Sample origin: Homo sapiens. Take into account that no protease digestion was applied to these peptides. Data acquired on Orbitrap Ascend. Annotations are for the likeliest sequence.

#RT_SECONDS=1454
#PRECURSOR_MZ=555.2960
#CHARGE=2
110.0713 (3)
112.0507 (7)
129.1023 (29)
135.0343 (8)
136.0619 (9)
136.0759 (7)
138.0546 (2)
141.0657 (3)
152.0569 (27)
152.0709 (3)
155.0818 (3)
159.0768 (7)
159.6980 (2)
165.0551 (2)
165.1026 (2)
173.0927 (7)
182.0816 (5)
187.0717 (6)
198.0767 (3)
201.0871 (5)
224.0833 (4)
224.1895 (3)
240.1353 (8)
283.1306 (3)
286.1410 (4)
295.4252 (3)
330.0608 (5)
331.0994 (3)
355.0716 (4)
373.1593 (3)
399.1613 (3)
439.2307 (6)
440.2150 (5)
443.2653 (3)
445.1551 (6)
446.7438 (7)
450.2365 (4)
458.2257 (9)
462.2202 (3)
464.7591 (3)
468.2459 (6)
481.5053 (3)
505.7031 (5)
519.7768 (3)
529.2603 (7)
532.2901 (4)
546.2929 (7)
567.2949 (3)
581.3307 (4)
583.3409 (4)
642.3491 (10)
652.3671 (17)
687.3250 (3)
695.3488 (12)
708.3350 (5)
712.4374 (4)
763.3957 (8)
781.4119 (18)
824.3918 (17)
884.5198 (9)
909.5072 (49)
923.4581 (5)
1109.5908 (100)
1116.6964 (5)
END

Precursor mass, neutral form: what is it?
With 1.00728 as the proton mass, (m/z − 1.00728) × 2 = 1108.577 Da.

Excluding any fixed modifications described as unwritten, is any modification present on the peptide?
None to report.

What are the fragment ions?
1109.5908 precursor | 909.5072 y8 | 781.4119 y7 | 652.3671 y6 | 642.3491 b6 | 458.2257 b4 | 763.3957 y7-H2O | 173.0927 a2 | 136.0759 immonium Y | 546.2929 precursor-H2O^2 | 529.2603 b5 | 446.7438 y8-NH3^2 | 468.2459 y4 | 182.0816 y1 | 440.2150 b4-H2O | 201.0871 b2 | 450.2365 y4-H2O | 581.3307 y5 | 519.7768 y9^2 | 464.7591 b9^2 | 283.1306 y2

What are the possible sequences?
#1 AEKEAIKGTY [99%]
Probable co-eluting peptide: GEVEQQRTY (2+), giving 187.0717 b2 | 286.1410 b3 | 439.2307 y3 | 695.3488 y5 | 824.3918 y6 | 923.4581 y7